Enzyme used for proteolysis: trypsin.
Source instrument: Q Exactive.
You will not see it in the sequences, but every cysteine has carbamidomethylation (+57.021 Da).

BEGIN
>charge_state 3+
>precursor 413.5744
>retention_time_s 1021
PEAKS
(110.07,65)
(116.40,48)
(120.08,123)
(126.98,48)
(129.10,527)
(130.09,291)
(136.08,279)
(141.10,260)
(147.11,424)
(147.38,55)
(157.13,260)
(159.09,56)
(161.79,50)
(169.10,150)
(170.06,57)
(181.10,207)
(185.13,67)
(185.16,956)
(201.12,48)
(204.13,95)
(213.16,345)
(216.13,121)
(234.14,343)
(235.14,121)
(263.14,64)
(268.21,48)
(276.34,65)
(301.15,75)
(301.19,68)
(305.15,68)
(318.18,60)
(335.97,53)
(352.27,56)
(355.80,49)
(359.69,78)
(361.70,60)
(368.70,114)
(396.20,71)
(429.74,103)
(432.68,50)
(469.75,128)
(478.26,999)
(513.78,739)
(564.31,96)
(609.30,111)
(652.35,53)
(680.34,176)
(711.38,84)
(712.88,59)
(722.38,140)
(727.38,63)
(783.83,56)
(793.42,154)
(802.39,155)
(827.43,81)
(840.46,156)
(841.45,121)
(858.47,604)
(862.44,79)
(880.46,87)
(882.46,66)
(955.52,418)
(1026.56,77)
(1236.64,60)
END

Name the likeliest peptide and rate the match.
VLAPPREELSK (prob. 0.99)

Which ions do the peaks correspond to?
y1 at 147.11, y2 at 234.14, y7 at 858.47, y7++ at 429.74, y8 at 955.52, y8++ at 478.26, y9 at 1026.56, y9++ at 513.78, b2 at 213.16, y1-H2O at 129.10, y1-NH3 at 130.09, y2-H2O at 216.13, y7-H2O at 840.46, y8-NH3++ at 469.75, a2 at 185.16, int AP-CO at 141.10, int LA-CO at 157.13, int AP at 169.10, int LA at 185.13, int LS at 201.12, int PPREE at 609.30, int PPREEL at 722.38